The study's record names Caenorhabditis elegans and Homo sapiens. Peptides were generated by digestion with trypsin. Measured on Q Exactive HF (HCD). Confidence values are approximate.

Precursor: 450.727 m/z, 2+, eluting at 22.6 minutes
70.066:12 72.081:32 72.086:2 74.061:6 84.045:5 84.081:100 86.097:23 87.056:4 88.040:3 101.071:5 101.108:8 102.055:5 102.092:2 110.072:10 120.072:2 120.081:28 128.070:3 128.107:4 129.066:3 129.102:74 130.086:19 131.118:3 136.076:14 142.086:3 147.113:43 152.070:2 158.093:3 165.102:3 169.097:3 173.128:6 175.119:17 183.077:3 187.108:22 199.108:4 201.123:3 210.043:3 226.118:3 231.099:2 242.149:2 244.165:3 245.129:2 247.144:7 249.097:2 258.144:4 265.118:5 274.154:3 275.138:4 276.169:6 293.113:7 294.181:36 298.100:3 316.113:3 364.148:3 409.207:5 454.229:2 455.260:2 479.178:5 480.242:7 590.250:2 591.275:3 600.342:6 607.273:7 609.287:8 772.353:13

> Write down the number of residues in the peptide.
Length: 7 residues.

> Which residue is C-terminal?
Lysine (K)

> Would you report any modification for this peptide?
None to report.

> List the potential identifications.
KYEADFK (prob. 0.99)

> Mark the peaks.
ion	m/z
y1	147.113
y2	294.181
y3	409.207
y4	480.242
y5	609.287
y6	772.353
b5	607.273
y1-H2O	129.102
y1-NH3	130.086
y2-H2O	276.169
y5-H2O	591.275
b2-H2O	274.154
b2-NH3	275.138
b5-NH3	590.250
a1	101.108
int(EAD)	316.113
int(YEA)	364.148
int(YEAD)	479.178
Imm-E-H2O	84.045
Imm-K-NH3	84.081
Imm-D	88.040
Imm-E	102.055
Imm-F	120.081
Imm-Y	136.076

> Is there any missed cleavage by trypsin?
Yes, 1: after K1.